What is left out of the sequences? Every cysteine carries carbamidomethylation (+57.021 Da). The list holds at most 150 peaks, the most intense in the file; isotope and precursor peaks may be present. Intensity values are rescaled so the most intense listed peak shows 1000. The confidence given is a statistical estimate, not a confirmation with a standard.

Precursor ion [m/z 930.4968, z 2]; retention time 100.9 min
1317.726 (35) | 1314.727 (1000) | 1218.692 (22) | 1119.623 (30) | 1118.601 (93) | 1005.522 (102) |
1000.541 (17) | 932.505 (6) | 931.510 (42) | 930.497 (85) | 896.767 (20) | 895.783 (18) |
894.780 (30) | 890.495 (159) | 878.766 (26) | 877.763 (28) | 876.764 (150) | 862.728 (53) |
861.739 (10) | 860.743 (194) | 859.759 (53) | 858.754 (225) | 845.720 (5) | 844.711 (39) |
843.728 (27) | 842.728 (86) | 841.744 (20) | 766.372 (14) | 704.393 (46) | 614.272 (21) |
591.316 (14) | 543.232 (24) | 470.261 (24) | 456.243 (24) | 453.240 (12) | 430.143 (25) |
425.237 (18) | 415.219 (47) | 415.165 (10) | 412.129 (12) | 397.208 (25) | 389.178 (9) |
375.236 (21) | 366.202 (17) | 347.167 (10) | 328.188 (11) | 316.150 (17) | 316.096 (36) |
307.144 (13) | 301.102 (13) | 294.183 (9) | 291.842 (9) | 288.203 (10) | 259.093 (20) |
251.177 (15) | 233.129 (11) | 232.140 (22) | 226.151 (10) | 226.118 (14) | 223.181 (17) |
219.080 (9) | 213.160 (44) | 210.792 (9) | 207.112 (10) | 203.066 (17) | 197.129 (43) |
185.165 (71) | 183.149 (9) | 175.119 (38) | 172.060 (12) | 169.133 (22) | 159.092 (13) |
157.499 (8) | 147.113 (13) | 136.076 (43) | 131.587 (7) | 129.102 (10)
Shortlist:
* VLDSMPVLDSVLSESLR 0.99
Modifications: none | Mass error: +4.3 ppm | Explained intensity: 53% | Backbone bonds with an ion: 11 of 16 | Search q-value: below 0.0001 | Observed mass: 1858.979 Da | Residues whose order the peaks leave open: V1-L2, P6-V7, S10-V11, L12-E14
Peak identities: y1 (175.119) | y2 (288.203) | y3 (375.236) | y6 (704.393) | y8 (890.495) | y9 (1005.522) | y10 (1118.601) | y12 (1314.727) | b2 (213.160) | b3 (328.188) | b4 (415.219) | b4-H2O (397.208) | a2 (185.165) | precursor^2 (930.497) | internal-PV-CO (169.133) | internal-PV (197.129) | internal-DS (203.066) | internal-SM (219.080) | internal-LDS (316.150) | internal-PVLD (425.237)

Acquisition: In terms of species, the sample is from Ovis aries. Protease used: trypsin. Instrument for these spectra: Q Exactive.